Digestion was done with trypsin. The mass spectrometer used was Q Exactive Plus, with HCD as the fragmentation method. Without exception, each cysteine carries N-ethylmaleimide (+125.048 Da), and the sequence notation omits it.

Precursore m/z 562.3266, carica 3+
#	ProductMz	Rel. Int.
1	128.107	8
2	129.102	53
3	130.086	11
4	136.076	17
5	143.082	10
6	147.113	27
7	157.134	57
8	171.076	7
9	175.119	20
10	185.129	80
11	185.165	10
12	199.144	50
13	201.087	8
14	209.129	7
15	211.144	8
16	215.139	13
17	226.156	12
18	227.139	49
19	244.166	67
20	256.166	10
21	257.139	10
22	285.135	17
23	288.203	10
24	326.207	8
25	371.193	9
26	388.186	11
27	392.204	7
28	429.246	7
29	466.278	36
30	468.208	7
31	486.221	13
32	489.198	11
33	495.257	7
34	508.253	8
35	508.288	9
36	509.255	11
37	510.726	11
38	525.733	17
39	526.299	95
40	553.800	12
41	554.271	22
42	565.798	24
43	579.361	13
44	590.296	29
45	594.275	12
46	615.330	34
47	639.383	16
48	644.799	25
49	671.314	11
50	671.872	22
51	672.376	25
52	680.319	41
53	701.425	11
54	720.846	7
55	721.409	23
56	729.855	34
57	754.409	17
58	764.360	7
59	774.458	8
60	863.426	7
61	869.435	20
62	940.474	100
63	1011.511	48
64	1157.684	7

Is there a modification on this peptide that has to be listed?
No, none.

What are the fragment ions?
m/z 147.11: y1 +K
m/z 244.17: y2 +P
m/z 774.46: y14++
m/z 285.14: b2 +HF
m/z 509.26: b9++
m/z 565.80: b10++ +I
m/z 615.33: b11++ +V
m/z 671.87: b12++ +I
m/z 721.41: b13++ +V
m/z 129.10: y1-H2O
m/z 130.09: y1-NH3
m/z 226.16: y2-H2O
m/z 227.14: y2-NH3
m/z 326.21: y3-NH3
m/z 257.14: a2
m/z 672.38: b12++ isotope

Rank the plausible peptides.
HFKNQAGPHIVIVPK [confident, 99%]

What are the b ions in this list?
b2, b9, b10, b11, b12 and b13.